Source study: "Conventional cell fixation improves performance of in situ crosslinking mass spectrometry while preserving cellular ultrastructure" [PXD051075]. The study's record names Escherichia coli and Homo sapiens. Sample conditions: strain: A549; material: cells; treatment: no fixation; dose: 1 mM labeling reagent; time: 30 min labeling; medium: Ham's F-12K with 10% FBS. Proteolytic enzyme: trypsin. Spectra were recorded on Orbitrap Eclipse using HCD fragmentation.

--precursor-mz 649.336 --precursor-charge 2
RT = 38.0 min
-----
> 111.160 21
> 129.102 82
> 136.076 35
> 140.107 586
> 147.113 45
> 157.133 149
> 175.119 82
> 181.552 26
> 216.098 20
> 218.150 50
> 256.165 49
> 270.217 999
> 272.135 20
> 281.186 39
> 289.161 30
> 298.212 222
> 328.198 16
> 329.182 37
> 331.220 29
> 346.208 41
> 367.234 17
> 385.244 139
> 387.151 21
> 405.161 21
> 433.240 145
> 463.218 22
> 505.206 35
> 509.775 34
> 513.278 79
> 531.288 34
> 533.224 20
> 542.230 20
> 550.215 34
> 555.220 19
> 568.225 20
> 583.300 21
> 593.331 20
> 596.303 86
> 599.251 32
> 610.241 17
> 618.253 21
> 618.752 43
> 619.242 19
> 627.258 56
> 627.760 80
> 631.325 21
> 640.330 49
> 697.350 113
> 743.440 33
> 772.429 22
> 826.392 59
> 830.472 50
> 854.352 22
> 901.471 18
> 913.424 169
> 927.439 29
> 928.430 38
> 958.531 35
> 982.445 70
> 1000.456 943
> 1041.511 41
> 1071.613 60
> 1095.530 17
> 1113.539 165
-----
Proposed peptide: K(+56.03)LSSETYSQAK 90%
Modified residues: propionylation on K1
Calculated mass: 1296.6561 Da
Explained intensity: 67%
Bond coverage: 10 of 10
Source protein: RNA cytosine C(5)-methyltransferase NSUN2 (NSUN2, Q08J23)
Position in protein: 640-650
Order taken from the database: none
Identified fragments:
y1 +K 147.113
y2 +A 218.150
y3 +Q 346.208
y4 +S 433.240
y5 +Y 596.303
y6 +T 697.350
y7 +E 826.392
y8 +S 913.424
y9 +S 1000.456
y10 +L 1113.539
b2 +K(+56.03)L 298.212
b3 +S 385.244
y1-H2O 129.102
y3-H2O 328.198
y3-NH3 329.182
y9-H2O 982.445
y10-H2O 1095.530
b2-NH3 281.186
b3-H2O 367.234
a1 157.133
a2 270.217
p-H2O 2+ 640.330
internal-SQ 216.098
internal-SSET 405.161
immonium Y 136.076